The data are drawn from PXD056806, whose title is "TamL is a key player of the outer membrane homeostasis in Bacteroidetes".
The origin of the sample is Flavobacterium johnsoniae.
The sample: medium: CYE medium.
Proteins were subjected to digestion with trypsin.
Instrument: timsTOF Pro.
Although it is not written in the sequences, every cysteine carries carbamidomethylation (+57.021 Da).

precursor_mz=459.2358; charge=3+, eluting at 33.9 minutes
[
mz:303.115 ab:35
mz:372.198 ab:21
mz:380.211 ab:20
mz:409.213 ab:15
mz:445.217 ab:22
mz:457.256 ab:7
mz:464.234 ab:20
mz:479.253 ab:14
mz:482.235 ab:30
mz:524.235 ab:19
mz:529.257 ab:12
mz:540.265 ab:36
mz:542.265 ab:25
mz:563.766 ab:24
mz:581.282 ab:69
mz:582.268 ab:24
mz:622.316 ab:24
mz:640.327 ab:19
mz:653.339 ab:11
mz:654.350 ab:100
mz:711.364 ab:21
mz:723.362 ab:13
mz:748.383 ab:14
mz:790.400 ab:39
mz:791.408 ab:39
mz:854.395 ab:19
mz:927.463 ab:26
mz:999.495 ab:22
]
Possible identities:
  LTYAHHIMFSR 0.99
PTMs: none
Precursor error: -0.8 ppm
Explained intensity: 38%
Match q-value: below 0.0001
Assigned peaks:
  409.213 y3+
  540.265 y4+
  653.339 y5+
  790.400 y6+
  927.463 y7+
  464.234 y7++
  581.282 y9++
  723.362 b6+
  529.257 int(HIMF)
  791.408 y6+ 13C